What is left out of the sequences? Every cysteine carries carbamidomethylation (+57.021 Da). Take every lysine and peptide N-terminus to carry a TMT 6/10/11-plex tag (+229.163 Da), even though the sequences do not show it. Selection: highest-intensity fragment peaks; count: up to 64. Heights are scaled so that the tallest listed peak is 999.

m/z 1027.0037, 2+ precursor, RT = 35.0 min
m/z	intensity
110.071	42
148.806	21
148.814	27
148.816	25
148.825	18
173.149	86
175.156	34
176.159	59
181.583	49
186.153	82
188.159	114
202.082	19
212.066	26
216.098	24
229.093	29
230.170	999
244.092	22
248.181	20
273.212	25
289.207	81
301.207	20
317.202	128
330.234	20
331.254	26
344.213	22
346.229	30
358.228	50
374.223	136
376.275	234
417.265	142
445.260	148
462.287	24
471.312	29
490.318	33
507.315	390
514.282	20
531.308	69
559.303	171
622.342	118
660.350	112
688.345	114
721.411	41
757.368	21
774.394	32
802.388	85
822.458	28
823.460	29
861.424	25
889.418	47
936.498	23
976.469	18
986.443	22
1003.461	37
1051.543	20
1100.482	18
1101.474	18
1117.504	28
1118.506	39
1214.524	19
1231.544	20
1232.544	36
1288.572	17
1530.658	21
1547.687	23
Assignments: 376.275 y1; 507.315 y2; 622.342 y3; 721.411 y4; 822.458 y5; 936.498 y6; 317.202 b1; 374.223 b2; 445.260 b3; 559.303 b4; 688.345 b5; 802.388 b6; 889.418 b7; 1003.461 b8; 1117.504 b9; 1231.544 b10; 986.443 b8-NH3; 1100.482 b9-NH3; 1214.524 b10-NH3; 289.207 a1; 346.229 a2; 417.265 a3; 531.308 a4; 660.350 a5; 774.394 a6; 861.424 a7; 202.082 int. NS; 216.098 int. NT; 229.093 int. NN; 244.092 int. NE; 230.170 cleaved tag; 823.460 y5 iso1
Shortlist:
* SGANENSNNNTVDMK (confident)
Modifications: only the fixed ones
Elemental formula: C76[13C]8H139N23[15N]2O32S
Mass error: -0.9 ppm
Cleavages seen: 14 of 14
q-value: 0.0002
Protein's organism: Plasmodium falciparum
Observed mass: 2051.993 Da

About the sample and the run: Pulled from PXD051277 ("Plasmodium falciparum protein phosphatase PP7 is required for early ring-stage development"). Organism of origin: Plasmodium falciparum 3D7. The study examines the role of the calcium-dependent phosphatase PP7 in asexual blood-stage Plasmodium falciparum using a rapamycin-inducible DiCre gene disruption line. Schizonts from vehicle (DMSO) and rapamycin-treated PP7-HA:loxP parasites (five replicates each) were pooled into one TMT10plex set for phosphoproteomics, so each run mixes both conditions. Digestion: trypsin. Instrument = Orbitrap Eclipse; fragmentation = HCD.